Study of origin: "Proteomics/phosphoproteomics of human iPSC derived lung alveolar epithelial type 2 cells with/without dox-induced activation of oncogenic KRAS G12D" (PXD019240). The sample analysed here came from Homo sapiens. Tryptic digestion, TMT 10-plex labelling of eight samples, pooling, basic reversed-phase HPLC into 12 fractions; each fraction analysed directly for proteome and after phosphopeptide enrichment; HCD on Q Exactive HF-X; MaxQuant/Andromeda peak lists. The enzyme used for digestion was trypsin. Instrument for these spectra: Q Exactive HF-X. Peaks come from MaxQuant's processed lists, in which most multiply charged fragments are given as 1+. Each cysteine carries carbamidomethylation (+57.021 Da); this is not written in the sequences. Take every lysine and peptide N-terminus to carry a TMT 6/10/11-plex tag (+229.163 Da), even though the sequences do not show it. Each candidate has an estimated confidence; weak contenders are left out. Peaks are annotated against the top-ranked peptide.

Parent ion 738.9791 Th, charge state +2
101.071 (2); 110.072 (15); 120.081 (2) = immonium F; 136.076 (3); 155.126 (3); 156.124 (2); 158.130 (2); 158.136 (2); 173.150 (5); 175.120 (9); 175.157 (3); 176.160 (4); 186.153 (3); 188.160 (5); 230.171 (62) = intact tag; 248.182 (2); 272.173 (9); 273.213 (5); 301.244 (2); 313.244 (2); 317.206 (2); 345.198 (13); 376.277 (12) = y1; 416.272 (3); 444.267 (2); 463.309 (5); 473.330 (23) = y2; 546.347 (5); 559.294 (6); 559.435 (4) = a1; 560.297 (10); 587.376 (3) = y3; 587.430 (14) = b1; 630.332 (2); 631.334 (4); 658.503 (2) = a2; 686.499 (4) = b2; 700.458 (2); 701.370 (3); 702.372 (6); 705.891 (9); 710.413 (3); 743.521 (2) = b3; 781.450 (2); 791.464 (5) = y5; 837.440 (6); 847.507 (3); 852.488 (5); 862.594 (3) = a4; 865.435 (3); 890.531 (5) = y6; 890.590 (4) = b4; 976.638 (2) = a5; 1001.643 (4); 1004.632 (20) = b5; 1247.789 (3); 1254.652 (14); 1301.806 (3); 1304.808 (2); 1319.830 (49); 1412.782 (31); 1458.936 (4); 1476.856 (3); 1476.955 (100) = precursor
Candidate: KVGFNPK
Confidence: 99%
Error: +0.3 ppm
Bonds covered: 6 of 6
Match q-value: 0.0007
From protein: Eukaryotic peptide chain release factor GTP-binding subunit ERF3A (GSPT1, P15170)
Residues: 247-253
Measured neutral mass: 1475.944 Da
Stretches of unproven order: none